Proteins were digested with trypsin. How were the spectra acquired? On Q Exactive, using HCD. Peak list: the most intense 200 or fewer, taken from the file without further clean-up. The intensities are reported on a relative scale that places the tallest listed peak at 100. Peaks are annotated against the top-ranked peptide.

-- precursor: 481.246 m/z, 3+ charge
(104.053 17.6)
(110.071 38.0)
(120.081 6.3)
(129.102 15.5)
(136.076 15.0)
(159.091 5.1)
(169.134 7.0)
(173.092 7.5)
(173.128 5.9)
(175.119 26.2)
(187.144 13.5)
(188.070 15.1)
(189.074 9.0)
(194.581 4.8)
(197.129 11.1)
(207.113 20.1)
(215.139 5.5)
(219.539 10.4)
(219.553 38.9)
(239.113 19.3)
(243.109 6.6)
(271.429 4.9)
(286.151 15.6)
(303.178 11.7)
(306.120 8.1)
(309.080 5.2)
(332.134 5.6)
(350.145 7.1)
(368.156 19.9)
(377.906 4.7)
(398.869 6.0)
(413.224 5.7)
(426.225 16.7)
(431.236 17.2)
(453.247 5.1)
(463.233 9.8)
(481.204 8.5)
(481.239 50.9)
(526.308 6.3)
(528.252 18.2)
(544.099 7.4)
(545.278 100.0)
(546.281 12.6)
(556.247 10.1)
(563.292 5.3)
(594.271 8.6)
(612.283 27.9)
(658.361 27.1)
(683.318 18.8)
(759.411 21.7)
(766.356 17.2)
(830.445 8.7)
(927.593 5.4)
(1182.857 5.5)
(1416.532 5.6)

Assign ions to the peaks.
175.12 y1 +R; 303.18 y2 +Q; 431.24 y3 +Q; 545.28 y4 +N; 658.36 y5 +I; 759.41 y6 +T; 830.45 y7 +A; 239.11 b2 +HT; 368.16 b3 +E; 612.28 b5 +IM; 683.32 b6 +A; 286.15 y2-NH3; 413.22 y3-H2O; 528.25 y4-NH3; 350.15 b3-H2O; 463.23 b4-H2O; 594.27 b5-H2O; 766.36 b7-H2O; 173.09 AT internal; 187.14 TI-CO internal; 197.13 TI-H2O internal; 215.14 TI internal; 243.11 NQ internal; 104.05 M immonium; 110.07 H immonium; 546.28 y4 isotope

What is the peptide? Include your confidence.
* HTEIMATINQQR: near certain

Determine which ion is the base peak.
The peak at m/z 545.278 is y4: the last 4 residues (NQQR), charge 1+.

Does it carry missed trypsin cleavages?
There are none.

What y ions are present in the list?
y1, y2, y3, y4, y5, y6 and y7.